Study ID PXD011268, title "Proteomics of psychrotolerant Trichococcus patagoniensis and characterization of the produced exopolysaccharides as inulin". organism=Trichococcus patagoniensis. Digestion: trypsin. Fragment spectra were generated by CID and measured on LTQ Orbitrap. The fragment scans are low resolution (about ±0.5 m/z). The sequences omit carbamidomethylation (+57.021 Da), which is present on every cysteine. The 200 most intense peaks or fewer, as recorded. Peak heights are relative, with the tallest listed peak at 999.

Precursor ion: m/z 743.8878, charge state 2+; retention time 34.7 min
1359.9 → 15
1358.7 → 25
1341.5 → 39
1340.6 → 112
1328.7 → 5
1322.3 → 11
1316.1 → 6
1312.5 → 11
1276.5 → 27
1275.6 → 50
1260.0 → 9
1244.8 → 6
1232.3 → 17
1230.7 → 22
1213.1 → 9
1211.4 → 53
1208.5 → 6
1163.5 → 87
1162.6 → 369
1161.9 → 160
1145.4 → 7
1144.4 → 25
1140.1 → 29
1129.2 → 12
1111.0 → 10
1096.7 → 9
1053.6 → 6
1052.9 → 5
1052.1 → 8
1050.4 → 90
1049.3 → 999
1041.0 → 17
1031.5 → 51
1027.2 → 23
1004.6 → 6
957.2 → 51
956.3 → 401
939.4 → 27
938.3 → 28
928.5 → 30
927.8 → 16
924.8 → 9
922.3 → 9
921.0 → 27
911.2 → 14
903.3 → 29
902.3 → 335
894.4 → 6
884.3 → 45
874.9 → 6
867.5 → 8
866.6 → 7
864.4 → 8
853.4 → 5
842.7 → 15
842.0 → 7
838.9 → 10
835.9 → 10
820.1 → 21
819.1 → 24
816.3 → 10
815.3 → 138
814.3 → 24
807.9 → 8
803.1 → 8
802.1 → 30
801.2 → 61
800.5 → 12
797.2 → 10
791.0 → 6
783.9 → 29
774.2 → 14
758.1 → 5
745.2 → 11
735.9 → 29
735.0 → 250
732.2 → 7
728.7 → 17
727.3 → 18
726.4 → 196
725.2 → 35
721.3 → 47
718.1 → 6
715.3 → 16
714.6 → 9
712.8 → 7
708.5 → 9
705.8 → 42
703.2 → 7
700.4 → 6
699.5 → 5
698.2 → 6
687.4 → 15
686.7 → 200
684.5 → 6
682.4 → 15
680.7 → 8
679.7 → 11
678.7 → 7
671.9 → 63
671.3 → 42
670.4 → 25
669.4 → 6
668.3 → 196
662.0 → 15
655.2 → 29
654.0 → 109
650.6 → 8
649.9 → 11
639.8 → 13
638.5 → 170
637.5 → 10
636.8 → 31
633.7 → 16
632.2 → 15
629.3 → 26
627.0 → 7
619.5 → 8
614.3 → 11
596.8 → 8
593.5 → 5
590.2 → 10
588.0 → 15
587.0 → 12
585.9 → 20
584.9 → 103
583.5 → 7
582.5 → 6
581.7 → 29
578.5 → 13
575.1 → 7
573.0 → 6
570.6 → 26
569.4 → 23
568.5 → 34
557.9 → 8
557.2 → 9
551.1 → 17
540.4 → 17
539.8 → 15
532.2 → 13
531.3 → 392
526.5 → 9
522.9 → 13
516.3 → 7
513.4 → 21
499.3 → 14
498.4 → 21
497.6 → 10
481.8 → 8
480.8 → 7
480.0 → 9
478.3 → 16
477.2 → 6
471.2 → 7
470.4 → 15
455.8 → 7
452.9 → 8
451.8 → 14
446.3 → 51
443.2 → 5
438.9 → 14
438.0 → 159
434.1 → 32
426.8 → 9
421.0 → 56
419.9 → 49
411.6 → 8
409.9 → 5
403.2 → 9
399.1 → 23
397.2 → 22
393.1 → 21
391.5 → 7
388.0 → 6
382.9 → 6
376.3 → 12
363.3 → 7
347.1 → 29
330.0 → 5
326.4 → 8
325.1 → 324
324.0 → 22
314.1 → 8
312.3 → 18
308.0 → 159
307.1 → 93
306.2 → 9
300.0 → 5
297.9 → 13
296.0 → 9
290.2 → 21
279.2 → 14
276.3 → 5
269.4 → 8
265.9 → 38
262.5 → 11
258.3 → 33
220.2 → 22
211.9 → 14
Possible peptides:
#1 NPIIFSFHPSAEK | confident, 99%
Elemental formula: C70H103N17O19
Calculated monoisotopic mass: 1485.7616 Da
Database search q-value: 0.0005
Source protein: Aldehyde-alcohol dehydrogenase (C8U37_1337, A0A2T5I843)
Protein positions: 144-156
Observed mass: 1485.761 Da
Residues whose order the peaks leave open: none
Annotated peaks: 347.1 -> y3+ | 434.1 -> y4+ | 531.3 -> y5+ | 668.3 -> y6+ | 815.3 -> y7+ | 902.3 -> y8+ | 1049.3 -> y9+ | 1162.6 -> y10+ | 581.7 -> y10++ | 1275.6 -> y11+ | 638.5 -> y11++ | 686.7 -> y12++ | 325.1 -> b3+ | 438.0 -> b4+ | 584.9 -> b5+ | 956.3 -> b8+ | 1211.4 -> b11+ | 1340.6 -> b12+ | 884.3 -> y8-H2O+ | 1031.5 -> y9-H2O+ | 1144.4 -> y10-H2O+ | 307.1 -> b3-H2O+ | 308.0 -> b3-NH3+ | 421.0 -> b4-NH3+ | 801.2 -> b7-H2O+ | 938.3 -> b8-H2O+ | 735.0 -> p-H2O++ | 438.9 -> b4+ M+1 | 532.2 -> y5+ M+1 | 585.9 -> b5+ M+1 | 669.4 -> y6+ M+1 | 816.3 -> y7+ M+1 | 903.3 -> y8+ M+1 | 957.2 -> b8+ M+1 | 1050.4 -> y9+ M+1 | 1145.4 -> y10-H2O+ M+1 | 1163.5 -> y10+ M+1 | 1276.5 -> y11+ M+1 | 1341.5 -> b12+ M+1